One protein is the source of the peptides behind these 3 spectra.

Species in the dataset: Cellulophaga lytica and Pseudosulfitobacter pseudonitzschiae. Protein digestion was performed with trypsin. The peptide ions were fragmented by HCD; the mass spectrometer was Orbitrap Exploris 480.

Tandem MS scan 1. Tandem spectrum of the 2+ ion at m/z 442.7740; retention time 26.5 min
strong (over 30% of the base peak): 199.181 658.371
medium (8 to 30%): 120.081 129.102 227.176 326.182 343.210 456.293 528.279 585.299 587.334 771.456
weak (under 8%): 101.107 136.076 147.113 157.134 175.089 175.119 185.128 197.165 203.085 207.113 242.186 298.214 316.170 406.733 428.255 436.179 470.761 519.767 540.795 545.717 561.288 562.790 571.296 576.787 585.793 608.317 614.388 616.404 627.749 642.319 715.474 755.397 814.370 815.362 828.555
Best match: IIAMIPAR
Conf.: secure, 99%
Peak identities: 175.12: y1; 343.21: y3; 456.29: y4; 587.33: y5; 658.37: y6; 771.46: y7; 227.18: b2; 298.21: b3; 326.18: y3-NH3; 199.18: a2; 157.13: IA-CO internal; 175.09: AM-CO internal; 185.13: IA internal; 203.09: AM internal; 316.17: IAM internal

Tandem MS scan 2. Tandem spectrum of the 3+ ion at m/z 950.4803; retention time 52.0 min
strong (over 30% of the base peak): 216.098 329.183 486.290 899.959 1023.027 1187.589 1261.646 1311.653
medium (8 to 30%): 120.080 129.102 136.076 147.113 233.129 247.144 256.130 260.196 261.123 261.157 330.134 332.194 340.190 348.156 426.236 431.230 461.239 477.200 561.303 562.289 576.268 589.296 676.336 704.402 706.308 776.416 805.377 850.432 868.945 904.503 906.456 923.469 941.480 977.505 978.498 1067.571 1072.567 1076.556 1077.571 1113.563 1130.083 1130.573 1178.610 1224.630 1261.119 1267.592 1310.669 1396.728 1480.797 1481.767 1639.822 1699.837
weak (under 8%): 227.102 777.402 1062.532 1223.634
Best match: TNLFDDVFVVTDSDTIYKTITEAGGK
Conf.: secure, 99%
Peak identities: 147.11: y1; 261.16: y3; 332.19: y4; 461.24: y5; 562.29: y6; 776.42: y8; 904.50: y9; 1067.57: y10; 1396.73: y13; 1699.84: y16; 850.43: y16^2; 899.96: y17^2; 1023.03: y19^2; 1072.57: y20^2; 1130.08: y21^2; 1187.59: y22^2; 1261.12: y23^2; 216.10: b2; 329.18: b3; 706.31: b6; 805.38: b7; 129.10: y1-H2O; 247.14: VF internal; 477.20: FDDV internal; 120.08: Imm-F; 136.08: Imm-Y

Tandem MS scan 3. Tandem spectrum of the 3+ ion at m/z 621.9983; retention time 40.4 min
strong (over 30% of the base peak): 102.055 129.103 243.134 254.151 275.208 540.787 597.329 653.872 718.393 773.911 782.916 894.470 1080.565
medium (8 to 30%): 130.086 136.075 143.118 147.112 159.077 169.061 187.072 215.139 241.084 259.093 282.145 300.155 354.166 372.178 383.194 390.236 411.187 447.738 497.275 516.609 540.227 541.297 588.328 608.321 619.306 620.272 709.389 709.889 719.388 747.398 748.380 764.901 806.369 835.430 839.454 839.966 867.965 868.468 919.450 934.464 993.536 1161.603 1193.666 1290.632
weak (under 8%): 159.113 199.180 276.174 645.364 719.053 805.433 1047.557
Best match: EGLEELLSVFKNDDKK
Conf.: secure, 99%
Peak identities: 147.11: y1; 275.21: y2; 390.24: y3; 619.31: y5; 747.40: y6; 894.47: y7; 447.74: y7^2; 993.54: y8; 497.28: y8^2; 1080.57: y9; 540.79: y9^2; 1193.67: y10; 597.33: y10^2; 653.87: y11^2; 718.39: y12^2; 782.92: y13^2; 839.45: y14^2; 867.97: y15^2; 187.07: b2; 300.16: b3; 129.10: y1-H2O; 130.09: y1-NH3; 588.33: y10-H2O^2; 645.36: y11-NH3^2; 709.39: y12-H2O^2; 709.89: y12-NH3^2; 773.91: y13-H2O^2; 169.06: b2-H2O; 282.15: b3-H2O; 411.19: b4-H2O; 540.23: b5-H2O; 102.06: a1; 159.08: a2; 215.14: LE-CO internal; 241.08: EE-H2O internal; 243.13: LE internal; 259.09: EE internal; 354.17: LEE-H2O internal; 372.18: LEE internal; 868.47: y15^2 M+1

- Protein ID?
  3-deoxy-manno-octulosonate cytidylyltransferase (kdsB, F0RIQ1, Cellulophaga lytica).

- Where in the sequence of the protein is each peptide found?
  IIAMIPAR (3-10), TNLFDDVFVVTDSDTIYKTITEAGGK (40-65), EGLEELLSVFKNDDKK (105-120).

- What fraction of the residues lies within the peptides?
  Coverage = 50/242 residues = 21%.